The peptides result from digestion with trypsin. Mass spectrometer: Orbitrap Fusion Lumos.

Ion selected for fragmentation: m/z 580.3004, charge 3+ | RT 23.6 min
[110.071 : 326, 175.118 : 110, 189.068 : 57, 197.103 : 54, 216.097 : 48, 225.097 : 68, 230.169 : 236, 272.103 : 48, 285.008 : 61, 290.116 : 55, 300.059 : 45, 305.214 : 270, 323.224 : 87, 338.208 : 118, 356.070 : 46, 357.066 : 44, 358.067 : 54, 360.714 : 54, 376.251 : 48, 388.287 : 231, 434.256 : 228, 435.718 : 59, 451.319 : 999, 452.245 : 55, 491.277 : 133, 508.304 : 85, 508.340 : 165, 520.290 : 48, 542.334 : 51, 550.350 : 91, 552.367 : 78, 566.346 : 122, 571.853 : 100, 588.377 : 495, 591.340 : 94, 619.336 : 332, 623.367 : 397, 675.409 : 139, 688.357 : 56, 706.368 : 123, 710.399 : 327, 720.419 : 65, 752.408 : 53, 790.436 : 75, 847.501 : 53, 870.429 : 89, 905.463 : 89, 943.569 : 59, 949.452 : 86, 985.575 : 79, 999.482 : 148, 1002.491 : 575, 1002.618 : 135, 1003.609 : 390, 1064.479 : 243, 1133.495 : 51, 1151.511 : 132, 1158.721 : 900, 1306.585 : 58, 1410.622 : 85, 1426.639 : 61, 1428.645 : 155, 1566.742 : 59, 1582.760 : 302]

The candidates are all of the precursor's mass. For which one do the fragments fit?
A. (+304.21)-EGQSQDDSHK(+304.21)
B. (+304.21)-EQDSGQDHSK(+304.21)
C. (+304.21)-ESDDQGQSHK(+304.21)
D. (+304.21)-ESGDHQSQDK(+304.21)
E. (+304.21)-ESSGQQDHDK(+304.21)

Best fit: A

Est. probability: 99%
Ions assigned: 110.07 H immonium, 305.21 cleaved tag, 338.21 y3 2+, 434.26 b1, 451.32 y1, 491.28 b2, 588.38 y2, 591.34 a3, 619.34 b3, 675.41 y3, 688.36 b4-H2O, 706.37 b4, 790.44 y4, 905.46 y5, 949.45 b6, 1064.48 b7, 1133.50 b8-H2O, 1151.51 b8